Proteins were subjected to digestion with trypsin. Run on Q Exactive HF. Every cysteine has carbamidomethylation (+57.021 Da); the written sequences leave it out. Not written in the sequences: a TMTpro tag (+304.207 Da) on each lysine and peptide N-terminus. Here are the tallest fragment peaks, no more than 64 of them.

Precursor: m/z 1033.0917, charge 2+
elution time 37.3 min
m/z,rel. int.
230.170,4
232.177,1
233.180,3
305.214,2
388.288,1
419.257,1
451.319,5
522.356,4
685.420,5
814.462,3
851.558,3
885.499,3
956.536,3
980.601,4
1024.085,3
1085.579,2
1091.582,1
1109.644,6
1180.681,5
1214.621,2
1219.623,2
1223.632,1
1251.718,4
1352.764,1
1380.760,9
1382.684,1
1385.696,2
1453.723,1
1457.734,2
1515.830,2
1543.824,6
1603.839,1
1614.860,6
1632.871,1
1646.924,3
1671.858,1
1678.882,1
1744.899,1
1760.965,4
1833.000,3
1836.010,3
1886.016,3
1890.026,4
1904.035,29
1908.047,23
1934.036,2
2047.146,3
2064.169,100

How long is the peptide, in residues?
10 residues in total.

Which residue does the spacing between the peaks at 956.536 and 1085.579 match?
The step is 129.043; glutamate (E) has residue mass 129.043 and matches it.

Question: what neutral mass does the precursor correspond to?
Result 2064.169 Da; calc: (m/z − 1.00728) × 2.

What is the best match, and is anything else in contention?
1. NKEEAAEYAK (99%)

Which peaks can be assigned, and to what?
- tag ion, 305.214
- b1, 419.257
- y1, 451.319
- y2, 522.356
- y3, 685.420
- y4, 814.462
- b2, 851.558
- y5, 885.499
- y6, 956.536
- b3, 980.601
- precursor-H2O++, 1024.085
- y7, 1085.579
- b4, 1109.644
- b5, 1180.681
- y8, 1214.621
- b6, 1251.718
- a7, 1352.764
- b7, 1380.760
- a8, 1515.830
- b8, 1543.824
- b9, 1614.860
- y9, 1646.924

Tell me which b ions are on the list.
b1, b2, b3, b4, b5, b6, b7, b8 and b9.

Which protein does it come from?
Small ribosomal subunit protein eS6 (Rps6, P62755), residues 202 to 211; the same sequence is also encoded elsewhere (other genes: 1).